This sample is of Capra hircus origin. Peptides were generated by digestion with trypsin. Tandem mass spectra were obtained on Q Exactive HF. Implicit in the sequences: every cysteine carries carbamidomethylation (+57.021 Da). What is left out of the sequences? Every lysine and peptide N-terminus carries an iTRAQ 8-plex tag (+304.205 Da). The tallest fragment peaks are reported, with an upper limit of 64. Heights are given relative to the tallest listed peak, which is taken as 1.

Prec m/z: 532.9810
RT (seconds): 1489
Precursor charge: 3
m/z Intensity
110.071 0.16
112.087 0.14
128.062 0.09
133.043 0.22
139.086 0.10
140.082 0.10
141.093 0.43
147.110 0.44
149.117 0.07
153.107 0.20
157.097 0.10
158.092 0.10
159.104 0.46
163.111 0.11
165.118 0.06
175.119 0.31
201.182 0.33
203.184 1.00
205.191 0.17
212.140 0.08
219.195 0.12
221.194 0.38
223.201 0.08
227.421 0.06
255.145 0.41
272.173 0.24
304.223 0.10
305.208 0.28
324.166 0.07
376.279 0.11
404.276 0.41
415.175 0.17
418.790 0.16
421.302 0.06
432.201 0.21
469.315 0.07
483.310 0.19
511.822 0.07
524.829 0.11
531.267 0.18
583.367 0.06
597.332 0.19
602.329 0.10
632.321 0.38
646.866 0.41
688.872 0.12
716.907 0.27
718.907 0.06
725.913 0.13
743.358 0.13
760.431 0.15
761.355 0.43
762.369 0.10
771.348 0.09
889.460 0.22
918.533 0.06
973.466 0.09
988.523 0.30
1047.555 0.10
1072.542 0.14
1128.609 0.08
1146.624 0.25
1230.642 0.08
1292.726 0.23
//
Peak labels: 175.119 = y1; 272.173 = y2; 432.201 = y3; 531.267 = y4; 632.321 = y5; 761.355 = y6; 597.332 = y7^2+; 404.276 = b1; 418.790 = b2^2+; 483.310 = b3^2+; 583.367 = b5^2+; 158.092 = y1-NH3; 255.145 = y2-NH3; 415.175 = y3-NH3; 743.358 = y6-H2O; 524.829 = b4-H2O^2+; 376.279 = a1; 112.087 = immonium R-NH3; 133.043 = immonium C(cam)
Best candidate: VKETVCPR
ID confidence: 99%
Modifications: only the fixed ones
Chemical formula: C55[13C]14H121N19[15N]2O19S
Calculated mass: 1595.9279 Da
Mass error: -4.2 ppm
Share of listed intensity explained: 34%
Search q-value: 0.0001
Neutral mass: 1595.921 Da